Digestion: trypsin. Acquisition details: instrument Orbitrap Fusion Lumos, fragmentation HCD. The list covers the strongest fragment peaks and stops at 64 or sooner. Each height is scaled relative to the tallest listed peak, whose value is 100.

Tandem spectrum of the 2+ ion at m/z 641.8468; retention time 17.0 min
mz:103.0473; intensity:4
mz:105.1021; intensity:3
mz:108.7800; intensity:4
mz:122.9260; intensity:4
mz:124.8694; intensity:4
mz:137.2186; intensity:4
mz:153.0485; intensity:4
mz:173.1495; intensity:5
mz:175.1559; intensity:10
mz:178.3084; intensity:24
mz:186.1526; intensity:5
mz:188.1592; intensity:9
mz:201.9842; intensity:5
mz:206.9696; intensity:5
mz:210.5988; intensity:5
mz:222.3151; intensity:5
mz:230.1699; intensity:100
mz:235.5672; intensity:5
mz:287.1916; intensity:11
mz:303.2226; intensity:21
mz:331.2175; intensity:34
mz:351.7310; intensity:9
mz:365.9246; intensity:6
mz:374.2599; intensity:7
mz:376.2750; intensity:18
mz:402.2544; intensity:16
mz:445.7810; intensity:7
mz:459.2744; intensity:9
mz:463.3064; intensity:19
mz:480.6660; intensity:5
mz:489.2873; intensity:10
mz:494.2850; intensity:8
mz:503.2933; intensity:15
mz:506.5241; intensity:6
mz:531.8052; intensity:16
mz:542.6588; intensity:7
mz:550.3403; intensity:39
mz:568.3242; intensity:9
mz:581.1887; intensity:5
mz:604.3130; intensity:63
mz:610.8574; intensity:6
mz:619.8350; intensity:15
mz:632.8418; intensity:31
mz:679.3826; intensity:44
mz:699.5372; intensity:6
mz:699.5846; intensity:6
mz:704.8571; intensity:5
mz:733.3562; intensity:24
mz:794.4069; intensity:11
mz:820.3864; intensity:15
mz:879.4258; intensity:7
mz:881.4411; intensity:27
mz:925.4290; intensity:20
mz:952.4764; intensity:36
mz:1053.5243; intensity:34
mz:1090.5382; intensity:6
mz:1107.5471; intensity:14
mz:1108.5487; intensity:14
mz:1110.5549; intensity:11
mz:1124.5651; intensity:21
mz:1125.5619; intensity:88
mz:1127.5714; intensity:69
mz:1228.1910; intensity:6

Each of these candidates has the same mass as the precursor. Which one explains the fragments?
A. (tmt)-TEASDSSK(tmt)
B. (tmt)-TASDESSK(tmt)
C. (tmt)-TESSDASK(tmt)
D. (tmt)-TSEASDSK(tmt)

B

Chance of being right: 0.99
Assignments: {"376.28": "y1", "463.31": "y2", "550.34": "y3", "679.38": "y4", "794.41": "y5", "881.44": "y6", "952.48": "y7", "331.22": "b1", "402.25": "b2", "489.29": "b3", "604.31": "b4", "733.36": "b5", "820.39": "b6", "303.22": "a1", "374.26": "a2", "632.84": "precursor-H2O++", "230.17": "cleaved tag"}